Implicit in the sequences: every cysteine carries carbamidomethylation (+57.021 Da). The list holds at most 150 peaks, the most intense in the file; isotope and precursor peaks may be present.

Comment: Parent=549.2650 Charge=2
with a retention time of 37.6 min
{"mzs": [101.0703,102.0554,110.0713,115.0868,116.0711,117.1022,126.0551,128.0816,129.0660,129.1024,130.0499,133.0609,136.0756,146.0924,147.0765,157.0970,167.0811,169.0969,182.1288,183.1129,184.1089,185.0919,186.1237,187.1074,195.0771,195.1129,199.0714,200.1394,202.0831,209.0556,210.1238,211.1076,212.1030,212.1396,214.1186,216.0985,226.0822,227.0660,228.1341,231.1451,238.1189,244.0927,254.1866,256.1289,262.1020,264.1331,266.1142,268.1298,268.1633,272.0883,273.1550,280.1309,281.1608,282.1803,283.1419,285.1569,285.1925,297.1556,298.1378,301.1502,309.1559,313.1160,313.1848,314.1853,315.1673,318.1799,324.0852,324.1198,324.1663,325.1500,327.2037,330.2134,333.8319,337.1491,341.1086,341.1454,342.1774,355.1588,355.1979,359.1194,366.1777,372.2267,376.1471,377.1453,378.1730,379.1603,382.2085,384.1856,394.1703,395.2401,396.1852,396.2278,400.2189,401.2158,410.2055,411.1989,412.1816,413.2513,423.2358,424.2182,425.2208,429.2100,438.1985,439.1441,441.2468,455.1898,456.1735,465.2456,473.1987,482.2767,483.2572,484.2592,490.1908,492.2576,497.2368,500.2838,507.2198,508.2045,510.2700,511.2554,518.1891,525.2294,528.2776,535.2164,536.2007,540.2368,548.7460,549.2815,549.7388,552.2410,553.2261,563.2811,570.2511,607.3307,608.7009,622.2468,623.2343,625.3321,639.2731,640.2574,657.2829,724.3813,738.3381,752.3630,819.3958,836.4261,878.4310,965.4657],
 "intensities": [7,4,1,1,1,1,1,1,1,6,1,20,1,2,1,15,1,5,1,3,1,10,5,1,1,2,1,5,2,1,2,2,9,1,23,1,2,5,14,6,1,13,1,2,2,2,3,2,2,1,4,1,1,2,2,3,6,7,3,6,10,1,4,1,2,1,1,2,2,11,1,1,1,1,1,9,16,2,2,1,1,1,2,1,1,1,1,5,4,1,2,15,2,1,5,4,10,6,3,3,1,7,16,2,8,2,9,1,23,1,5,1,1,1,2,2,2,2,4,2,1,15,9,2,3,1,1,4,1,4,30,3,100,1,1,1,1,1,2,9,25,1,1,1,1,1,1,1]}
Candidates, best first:
  GGVQVSPPNEN	near certain
Chemical formula: C45H72N14O18
Share of listed intensity explained: 69%
Cleavages seen: 8 of 10
Precursor neutral mass: 1096.515 Da
Peak labels: Imm-Q (101.0703) | Imm-E (102.0554) | GV-CO internal (129.1024) | y1 (133.0609) | GV internal (157.0970) | SP-H2O internal (167.0811) | VS-H2O internal (169.0969) | PN-CO internal (184.1089) | SP internal (185.0919) | a3 (186.1237) | VS internal (187.1074) | PP internal (195.1129) | VQ-CO internal (200.1394) | PN internal (212.1030) | b3 (214.1186) | VQ internal (228.1341) | y2-H2O (244.0927) | y2 (262.1020) | GVQ internal (285.1569) | QVS-H2O internal (297.1556) | PPN internal (309.1559) | QVS internal (315.1673) | b4-H2O (324.1663) | b4-NH3 (325.1500) | VQV internal (327.2037) | PNE internal (341.1454) | b4 (342.1774) | y3-NH3 (359.1194) | y3 (376.1471) | SPPN internal (396.1852) | a5 (413.2513) | b5-H2O (423.2358) | b5-NH3 (424.2182) | b5-NH3 M+1 (425.2208) | PPNE internal (438.1985) | b5 (441.2468) | y4-H2O (455.1898) | y4-NH3 (456.1735) | y4 (473.1987) | a6 (500.2838) | b6-H2O (510.2700) | b6-NH3 (511.2554) | b6 (528.2776) | y5-H2O (552.2410) | y5-NH3 (553.2261) | y5 (570.2511) | b7 (625.3321) | y6-H2O (639.2731) | y6-NH3 (640.2574) | y6 (657.2829) | y7-H2O (738.3381) | b9-NH3 (819.3958) | b9 (836.4261) | b10 (965.4657)

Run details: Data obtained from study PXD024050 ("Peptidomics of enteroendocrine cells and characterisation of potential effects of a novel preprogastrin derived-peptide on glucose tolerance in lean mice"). Origin (species): Mus musculus. Peptidomics of mouse enteroendocrine cells (FACS-purified NeuroD1/YFP-positive cells), gastrointestinal tissue and primary intestinal culture supernatants to identify novel gut-derived peptides. Designs include regional comparison along the gut, basal versus forskolin/IBMX/glucose-stimulated secretion, and lean versus high fat diet-fed mice. Selected candidate peptides were then tested in vivo for effects on glucose tolerance. Sample preparation did not include digestion with a protease. Acquired on Q Exactive.